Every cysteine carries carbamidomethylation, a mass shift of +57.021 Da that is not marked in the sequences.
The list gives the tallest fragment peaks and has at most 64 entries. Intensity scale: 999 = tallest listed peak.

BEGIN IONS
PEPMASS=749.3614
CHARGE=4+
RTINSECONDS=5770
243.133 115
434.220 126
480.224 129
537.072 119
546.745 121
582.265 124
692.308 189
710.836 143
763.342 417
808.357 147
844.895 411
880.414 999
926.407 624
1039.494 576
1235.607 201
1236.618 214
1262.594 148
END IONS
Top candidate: DGVGHNIDFHAVTGPGGGAPVLYAEEGETK [fairly high, 90%]
Formula: C131H196N36O45 | Backbone bonds with an ion: 12 of 29 | From protein: Copper-containing nitrite reductase (CHLRE_08g360550v5, A0A2K3DGH0) | Taxon: Chlamydomonas reinhardtii | Measured neutral mass: 2993.416 Da
Annotation:
  434.22 y4
  546.75 b10++
  582.27 b11++
  692.31 y6
  710.84 b14++
  763.34 y7
  808.36 b8
  844.90 b18++
  880.41 b19++
  926.41 y8
  1039.49 y9
  1235.61 y11
  1236.62 y11 isotope
  1262.59 b12

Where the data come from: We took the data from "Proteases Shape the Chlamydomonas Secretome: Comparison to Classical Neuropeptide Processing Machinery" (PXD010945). The sample was obtained from Chlamydomonas reinhardtii. Recorded for this sample: material: soluble secretome of mating gametes; extract: SDS-PAGE gel slice, tryptic digest. The protease used was trypsin. Instrument = Orbitrap Fusion.